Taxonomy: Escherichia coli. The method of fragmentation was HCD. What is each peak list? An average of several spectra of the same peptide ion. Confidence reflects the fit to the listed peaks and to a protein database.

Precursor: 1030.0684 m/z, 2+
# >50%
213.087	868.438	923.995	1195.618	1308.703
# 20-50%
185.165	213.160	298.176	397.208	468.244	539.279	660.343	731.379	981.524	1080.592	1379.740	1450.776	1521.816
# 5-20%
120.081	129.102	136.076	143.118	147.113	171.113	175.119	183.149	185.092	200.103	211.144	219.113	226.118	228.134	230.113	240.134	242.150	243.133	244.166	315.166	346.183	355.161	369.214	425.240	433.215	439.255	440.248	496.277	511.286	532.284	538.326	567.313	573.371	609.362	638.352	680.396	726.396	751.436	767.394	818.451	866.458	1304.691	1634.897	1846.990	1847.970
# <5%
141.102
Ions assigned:
  175.119 y1
  183.149 internal LP-CO
  185.092 internal PD-CO
  185.165 a2
  200.103 internal AQ
  211.144 internal LP
  213.087 internal PD
  213.160 b2
  228.134 internal QV
  315.166 internal QVS
  346.183 y4
  397.208 internal PDIA
  425.240 b4
  433.215 y5
  439.255 internal LPDI
  468.244 internal PDIAA
  532.284 y6
  538.326 b5
  539.279 internal PDIAAA
  609.362 b6
  660.343 y7
  680.396 b7
  731.379 y8
  751.436 b8
  866.458 y18-H2O^2
  868.438 y9
  923.995 y19^2
  981.524 y10
  1080.592 y11
  1195.618 y12
  1308.703 y13
  1379.740 y14
  1450.776 y15
  1521.816 y16
  1634.897 y17
  1846.990 y19
  1847.970 y19 isotope
Putative IDs:
  VLPDIAAAIDVIHAQVSGGGR | secure, 99%
PTMs: none
Monoisotopic mass: 2058.1222 Da
Intensity explained: 78%
Cleavages seen: 16 of 20
Protein: N-acetylmuramic acid 6-phosphate etherase (murQ, P76535)